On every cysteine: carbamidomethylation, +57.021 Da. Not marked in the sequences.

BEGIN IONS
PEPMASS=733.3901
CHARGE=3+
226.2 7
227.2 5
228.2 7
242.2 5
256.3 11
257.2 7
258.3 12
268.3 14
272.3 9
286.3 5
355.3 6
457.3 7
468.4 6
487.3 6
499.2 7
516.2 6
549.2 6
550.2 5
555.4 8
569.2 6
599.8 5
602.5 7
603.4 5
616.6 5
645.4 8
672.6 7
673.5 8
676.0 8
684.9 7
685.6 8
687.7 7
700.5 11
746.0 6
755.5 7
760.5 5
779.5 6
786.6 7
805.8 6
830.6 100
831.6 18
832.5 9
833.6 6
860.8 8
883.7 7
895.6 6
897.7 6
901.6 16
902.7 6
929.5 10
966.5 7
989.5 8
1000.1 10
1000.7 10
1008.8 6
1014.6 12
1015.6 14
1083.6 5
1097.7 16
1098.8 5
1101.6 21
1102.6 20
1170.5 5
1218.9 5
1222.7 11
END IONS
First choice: GGLDKSDLDLSPAVPSLEKEK, 99%
PTMs: none
Chemical formula: C95H160N24O35
Theoretical neutral mass: 2197.1478 Da
Backbone bonds with an ion: 9 of 20
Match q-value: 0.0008
Measured neutral mass: 2197.148 Da
Residues the ladder does not order: G1-L3, D4-D7, P15-K21
Assigned peaks: 830.6 [y_7] | 929.5 [y_8] | 1000.7 [y_9] | 1097.7 [y_10] | 228.2 [b_3] | 673.5 [b_7] | 786.6 [b_8] | 901.6 [b_9] | 1014.6 [b_10] | 1101.6 [b_11] | 258.3 [y_2-H2O] | 1083.6 [b_11-H2O] | 676.0 [b_14-H2O^2+] | 645.4 [a_7] | 831.6 [y_7 iso1] | 902.7 [b_9 iso1] | 1098.8 [y_10 iso1]

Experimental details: Species of origin: Gallus gallus. The study uses SILAC-based quantitative proteomics to characterise the protein composition of the mitotic chromosome scaffold in chicken cells. Heavy-labelled (Arg10/Lys8) and light samples are mixed and measured together, so each run holds several conditions. Digestion: trypsin. Instrument of acquisition: LTQ Orbitrap Velos. Fragment tolerance: 0.5 m/z.